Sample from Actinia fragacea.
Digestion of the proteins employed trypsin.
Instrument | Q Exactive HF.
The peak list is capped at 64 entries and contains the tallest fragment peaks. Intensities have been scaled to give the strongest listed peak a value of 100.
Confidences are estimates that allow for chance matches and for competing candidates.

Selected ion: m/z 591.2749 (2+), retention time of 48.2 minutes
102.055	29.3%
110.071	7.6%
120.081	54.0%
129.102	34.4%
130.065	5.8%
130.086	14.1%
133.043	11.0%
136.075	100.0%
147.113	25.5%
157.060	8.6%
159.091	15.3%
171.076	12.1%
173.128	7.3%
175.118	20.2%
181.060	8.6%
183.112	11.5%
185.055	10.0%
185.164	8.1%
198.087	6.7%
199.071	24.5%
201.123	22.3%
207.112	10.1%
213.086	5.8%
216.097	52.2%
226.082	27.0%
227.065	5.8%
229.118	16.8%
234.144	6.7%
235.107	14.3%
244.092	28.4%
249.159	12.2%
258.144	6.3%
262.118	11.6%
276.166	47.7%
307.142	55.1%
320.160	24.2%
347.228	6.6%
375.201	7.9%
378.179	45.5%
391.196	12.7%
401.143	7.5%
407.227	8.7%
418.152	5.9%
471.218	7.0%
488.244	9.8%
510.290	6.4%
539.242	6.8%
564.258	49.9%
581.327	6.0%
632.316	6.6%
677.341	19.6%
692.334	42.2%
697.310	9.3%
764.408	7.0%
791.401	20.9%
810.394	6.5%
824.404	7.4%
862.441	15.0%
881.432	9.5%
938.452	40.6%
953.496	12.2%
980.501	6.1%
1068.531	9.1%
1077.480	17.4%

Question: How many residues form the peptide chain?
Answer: It has 10 residues.

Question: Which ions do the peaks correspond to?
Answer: y1 +K (147.113) | y2 +C(cam) (307.142) | y3 +A (378.179) | y4 +W (564.258) | y5 +I (677.341) | y6 +F (824.404) | y7 +G (881.432) | y8 +G (938.452) | b2 +NE (244.092) | y1-H2O (129.102) | y1-NH3 (130.086) | b2-H2O (226.082) | b2-NH3 (227.065) | a2 (216.097) | internal GGF (262.118) | internal GGFI (375.201) | internal WAC(cam) (418.152) | imm. E (102.055) | imm. F (120.081) | imm. C(cam) (133.043) | imm. W (159.091)

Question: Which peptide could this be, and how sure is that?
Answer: NEGGFIWAC(cam)K
Confidence: secure, 99%